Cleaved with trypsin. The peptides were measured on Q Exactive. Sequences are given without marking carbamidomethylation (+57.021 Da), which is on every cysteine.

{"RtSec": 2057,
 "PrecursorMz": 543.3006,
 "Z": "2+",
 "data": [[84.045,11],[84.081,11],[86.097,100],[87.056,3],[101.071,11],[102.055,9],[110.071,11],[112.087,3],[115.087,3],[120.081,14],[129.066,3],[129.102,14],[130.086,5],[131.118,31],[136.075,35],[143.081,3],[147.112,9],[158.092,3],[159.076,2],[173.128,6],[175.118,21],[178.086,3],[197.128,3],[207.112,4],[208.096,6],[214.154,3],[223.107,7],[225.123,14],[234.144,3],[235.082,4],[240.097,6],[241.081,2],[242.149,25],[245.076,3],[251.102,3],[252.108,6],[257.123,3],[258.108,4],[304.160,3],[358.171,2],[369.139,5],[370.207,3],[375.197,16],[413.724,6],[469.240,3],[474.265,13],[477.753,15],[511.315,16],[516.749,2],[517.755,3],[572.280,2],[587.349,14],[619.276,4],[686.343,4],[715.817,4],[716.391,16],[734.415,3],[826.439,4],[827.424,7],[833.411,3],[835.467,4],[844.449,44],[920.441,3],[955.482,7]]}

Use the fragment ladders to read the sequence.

Precursor m/z 543.3006, charge 2+, neutral mass 1084.587 Da.

y ions read from the C-terminal end; the starting point is water plus a proton (19.018):
y1 175.118: +156.100 = R
y2 304.160: +129.042 = E
y3 375.197: +71.037 = A
y4 474.265: +99.068 = V
y5 587.349: +113.084 = L/I
y6 716.391: +129.042 = E
y7 844.449: +128.058 = Q
From the last y ion to the intact peptide (MH+): 241.14 = possibly L/I + Q (order not shown)

With a proton (1.007) as the starting point, the b ladder from the N-terminus reads:
b2 242.149: +241.142 = possibly L/I + Q (order not shown)
b3 370.207: +128.058 = Q

Together the steps give {241.142}QELVAER, with each open stretch written as its mass. Read L as L or I.

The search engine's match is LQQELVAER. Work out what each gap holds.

241.142 Da is LQ, whose residues add up to 241.143.
Whole peptide: calculated 1084.588 Da, measured 1084.587.

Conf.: 0.99
Peak annotations: y1 175.118 | y2 304.160 | y3 375.197 | y4 474.265 | y5 587.349 | y6 716.391 | y7 844.449 | b2 242.149 | b3 370.207 | y1-NH3 158.092 | y3-NH3 358.171 | y7-H2O 826.439 | y7-NH3 827.424 | y7-H2O^2 413.724 | y8-NH3 955.482 | y8-H2O^2 477.753 | b2-NH3 225.123 | a2 214.154 | int. QE-H2O 240.097 | int. QQ 257.123 | int. QE 258.108 | immonium E-H2O 84.045 | immonium L/I 86.097 | immonium Q 101.071 | immonium E 102.055 | immonium R-NH3 112.087